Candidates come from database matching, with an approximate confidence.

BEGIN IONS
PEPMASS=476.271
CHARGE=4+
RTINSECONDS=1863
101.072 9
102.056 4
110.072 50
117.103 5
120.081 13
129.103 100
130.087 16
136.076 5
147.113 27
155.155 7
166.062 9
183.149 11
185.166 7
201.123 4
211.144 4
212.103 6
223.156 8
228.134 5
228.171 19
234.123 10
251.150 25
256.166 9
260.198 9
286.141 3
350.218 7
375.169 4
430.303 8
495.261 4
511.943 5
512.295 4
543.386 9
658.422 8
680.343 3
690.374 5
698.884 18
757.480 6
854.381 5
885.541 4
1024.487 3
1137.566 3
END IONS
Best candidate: (cam)-VVLHPNYHQVDIGLIK
Confidence: medium
Neutral mass: 1901.055 Da
Labelled peaks: 101.072: imm(Q), 110.072: imm(H), 129.103: a1, 130.087: y1-NH3, 136.076: imm(Y), 147.113: y1, 212.103: int PN, 223.156: int LH-CO, 228.134: int QV, 228.171: a2, 251.150: int LH, 256.166: b2, 260.198: y2, 286.141: int DIG, 350.218: int VLH, 375.169: int PNY, 430.303: y4, 511.943: y13³⁺, 543.386: y5, 680.343: b11²⁺, 690.374: y12-NH3²⁺, 698.884: y12²⁺, 757.480: y7, 885.541: y8

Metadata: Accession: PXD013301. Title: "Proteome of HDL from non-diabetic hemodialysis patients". This one is from Homo sapiens. Sample details: material: HDL from plasma; clinical group: hemodialysis, non-diabetic. Protease for the digest: trypsin. The experiment used Q Exactive as its mass spectrometer.